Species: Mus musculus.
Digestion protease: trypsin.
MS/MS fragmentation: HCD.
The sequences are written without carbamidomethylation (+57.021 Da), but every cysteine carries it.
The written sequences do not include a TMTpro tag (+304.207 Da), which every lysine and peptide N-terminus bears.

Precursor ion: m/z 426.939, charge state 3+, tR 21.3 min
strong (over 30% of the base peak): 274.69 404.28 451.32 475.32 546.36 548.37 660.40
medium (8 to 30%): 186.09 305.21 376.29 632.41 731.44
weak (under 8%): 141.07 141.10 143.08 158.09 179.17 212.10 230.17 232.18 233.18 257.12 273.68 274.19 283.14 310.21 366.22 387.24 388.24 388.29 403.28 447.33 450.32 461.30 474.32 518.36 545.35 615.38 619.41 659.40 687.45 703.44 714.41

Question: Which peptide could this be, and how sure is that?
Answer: VAANAPK
Est. probability: 99%

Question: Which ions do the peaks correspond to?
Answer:
| m/z | ion |
|---|---|
| 451.32 | y1 |
| 548.37 | y2 |
| 274.69 | y2(2+) |
| 619.41 | y3 |
| 310.21 | y3(2+) |
| 404.28 | b1 |
| 475.32 | b2 |
| 546.36 | b3 |
| 660.40 | b4 |
| 731.44 | b5 |
| 714.41 | b5-NH3 |
| 376.29 | a1 |
| 447.33 | a2 |
| 518.36 | a3 |
| 632.41 | a4 |
| 703.44 | a5 |
| 143.08 | internal AA |
| 158.09 | internal AN-CO |
| 186.09 | internal AN |
| 257.12 | internal AAN |
| 283.14 | internal NAP |
| 305.21 | whole tag |

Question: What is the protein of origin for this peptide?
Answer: Clathrin heavy chain 1 (Cltc, Q68FD5), residues 383 to 389; the same sequence is also encoded elsewhere (other genes: 1).